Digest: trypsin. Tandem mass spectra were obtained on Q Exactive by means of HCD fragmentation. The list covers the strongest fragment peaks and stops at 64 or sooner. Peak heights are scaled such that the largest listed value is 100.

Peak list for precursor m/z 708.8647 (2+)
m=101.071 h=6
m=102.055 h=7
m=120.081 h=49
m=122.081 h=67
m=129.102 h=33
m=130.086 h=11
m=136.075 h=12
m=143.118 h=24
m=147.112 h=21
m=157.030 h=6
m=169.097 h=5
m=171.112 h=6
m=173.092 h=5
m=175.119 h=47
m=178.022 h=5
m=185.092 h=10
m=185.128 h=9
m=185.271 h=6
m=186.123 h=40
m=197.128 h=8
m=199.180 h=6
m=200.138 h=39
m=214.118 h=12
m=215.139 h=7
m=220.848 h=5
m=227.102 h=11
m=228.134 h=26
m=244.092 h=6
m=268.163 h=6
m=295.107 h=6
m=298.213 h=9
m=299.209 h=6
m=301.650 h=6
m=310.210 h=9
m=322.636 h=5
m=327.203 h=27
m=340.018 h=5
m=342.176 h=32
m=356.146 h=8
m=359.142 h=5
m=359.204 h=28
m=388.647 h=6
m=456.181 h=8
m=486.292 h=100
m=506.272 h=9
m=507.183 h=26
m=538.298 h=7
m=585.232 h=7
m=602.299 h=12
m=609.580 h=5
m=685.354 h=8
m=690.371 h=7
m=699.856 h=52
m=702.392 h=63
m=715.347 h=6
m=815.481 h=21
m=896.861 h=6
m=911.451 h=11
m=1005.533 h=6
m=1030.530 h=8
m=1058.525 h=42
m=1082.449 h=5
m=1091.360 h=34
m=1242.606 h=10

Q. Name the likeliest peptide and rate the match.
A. (+42.01)-SSNDRLPVFPSR, 0.99

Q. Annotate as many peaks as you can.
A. y8++ 486.29, y6 702.39, parent-H2O++ 699.86, Imm-F 120.08, y1 175.12, b9 1058.53, y3-NH3 342.18, y3 359.20, y7 815.48, b8 911.45, internal PS 185.09, b11 1242.61, internal LPV 310.21, y4 506.27, a9 1030.53, internal PV 197.13, a1 102.06, b5-NH3 585.23

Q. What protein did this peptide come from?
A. V-type proton ATPase subunit D (TRIADDRAFT_63587, B3RJZ5, Trichoplax adhaerens), residues 2 to 13.

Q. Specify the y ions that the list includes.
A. y1, y3, y4, y6, y7 and y8.

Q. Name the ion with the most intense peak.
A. m/z 486.292 is labelled y8++, which refers to the last 8 residues (RLPVFPSR), charge 2+.

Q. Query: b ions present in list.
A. b8, b9 and b11.